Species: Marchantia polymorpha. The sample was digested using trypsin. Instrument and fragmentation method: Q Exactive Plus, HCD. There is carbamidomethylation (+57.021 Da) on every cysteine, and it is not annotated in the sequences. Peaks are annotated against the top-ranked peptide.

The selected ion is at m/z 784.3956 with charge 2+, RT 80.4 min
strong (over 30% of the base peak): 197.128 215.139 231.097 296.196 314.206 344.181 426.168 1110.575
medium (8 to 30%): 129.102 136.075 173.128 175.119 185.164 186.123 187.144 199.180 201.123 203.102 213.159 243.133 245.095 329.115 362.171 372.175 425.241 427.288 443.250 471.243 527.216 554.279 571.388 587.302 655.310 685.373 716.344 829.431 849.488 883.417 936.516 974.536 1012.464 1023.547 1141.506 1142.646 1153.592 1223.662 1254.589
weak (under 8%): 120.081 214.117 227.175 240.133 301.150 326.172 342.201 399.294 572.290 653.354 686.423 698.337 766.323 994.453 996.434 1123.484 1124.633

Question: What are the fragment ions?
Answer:
immonium Y 136.075
internal-TV-CO 173.128
internal-VL-CO 185.164
a2 187.144
b2-H2O 197.128
internal-TV 201.123
internal-VL 213.159
b2 215.139
internal-LE 243.133
internal-PM[+15.9949] 245.095
b3-H2O 296.196
b3 314.206
y2 329.115
internal-VLE 342.201
y3-CH4SO 362.171
internal-LEE 372.175
a4 399.294
y3 426.168
b4 427.288
internal-TVLE 443.250
internal-VLEE 471.243
y4 527.216
y5 655.310
b6 685.373
y7 883.417
y8-H2O 994.453
y8 1012.464
y9 1141.506
y10 1254.589

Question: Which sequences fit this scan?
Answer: ITVLEEVEKTPM[+15.9949]Y
Posterior probability: 90%
Likely also present: TEIISSSYDAVIIR [z=2] - y1 175.119, b2 231.097, b3 344.181, y5 571.388, y8 936.516, y9 1023.547, y10 1110.575, y11 1223.662